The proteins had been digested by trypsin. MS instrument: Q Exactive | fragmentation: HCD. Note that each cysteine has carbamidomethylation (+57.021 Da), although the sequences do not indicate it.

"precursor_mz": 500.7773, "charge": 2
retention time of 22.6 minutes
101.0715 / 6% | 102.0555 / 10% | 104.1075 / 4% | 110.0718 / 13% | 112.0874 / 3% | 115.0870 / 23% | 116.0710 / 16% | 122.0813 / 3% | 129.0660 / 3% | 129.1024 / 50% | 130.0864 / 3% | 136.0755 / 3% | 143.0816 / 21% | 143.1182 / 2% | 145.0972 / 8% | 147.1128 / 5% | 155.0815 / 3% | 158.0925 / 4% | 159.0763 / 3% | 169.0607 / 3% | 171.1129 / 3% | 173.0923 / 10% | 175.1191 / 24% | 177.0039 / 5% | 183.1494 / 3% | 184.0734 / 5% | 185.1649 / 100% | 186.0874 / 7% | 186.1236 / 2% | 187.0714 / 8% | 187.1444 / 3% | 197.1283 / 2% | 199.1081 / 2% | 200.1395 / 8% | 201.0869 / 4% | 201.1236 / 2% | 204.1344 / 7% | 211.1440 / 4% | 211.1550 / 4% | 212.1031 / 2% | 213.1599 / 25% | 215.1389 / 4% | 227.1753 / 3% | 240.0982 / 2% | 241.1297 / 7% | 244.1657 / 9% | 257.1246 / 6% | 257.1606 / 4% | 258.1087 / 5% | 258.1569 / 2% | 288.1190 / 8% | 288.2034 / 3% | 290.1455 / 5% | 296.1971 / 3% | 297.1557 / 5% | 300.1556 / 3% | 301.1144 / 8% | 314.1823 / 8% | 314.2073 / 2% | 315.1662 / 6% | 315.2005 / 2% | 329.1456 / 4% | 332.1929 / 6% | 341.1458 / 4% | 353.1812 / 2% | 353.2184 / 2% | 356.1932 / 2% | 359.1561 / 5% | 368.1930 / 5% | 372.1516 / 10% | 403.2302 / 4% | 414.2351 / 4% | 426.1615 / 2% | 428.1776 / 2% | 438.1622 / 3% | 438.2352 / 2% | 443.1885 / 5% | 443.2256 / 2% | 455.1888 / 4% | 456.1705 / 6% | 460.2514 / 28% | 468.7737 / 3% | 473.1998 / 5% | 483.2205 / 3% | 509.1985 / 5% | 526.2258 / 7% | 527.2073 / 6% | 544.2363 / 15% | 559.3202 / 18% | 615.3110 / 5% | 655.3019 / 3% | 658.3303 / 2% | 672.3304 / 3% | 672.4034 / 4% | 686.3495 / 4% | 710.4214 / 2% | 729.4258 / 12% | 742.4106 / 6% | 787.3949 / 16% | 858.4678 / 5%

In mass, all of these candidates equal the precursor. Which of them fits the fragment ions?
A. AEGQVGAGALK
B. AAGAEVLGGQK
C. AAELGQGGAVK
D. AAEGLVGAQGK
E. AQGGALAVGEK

Pick D, AAEGLVGAQGK. Compare the matched b and y ions: 3 for A, 4 for B, 5 for C, 11 for D and 2 for E.

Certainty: confident, 99%
Peak identities:
ion	m/z
Imm-Q	101.0715
Imm-E	102.0555
a2	115.0870
y1-18	129.1024
y1-17	130.0864
b2	143.0816
y1	147.1128
y2-18	186.1236
y2	204.1344
y3-18	314.1823
y3-17	315.1662
b4	329.1456
y3	332.1929
y4	403.2302
y5-17	443.2256
y5	460.2514
y6	559.3202
y7	672.4034
y8	729.4258
y9	858.4678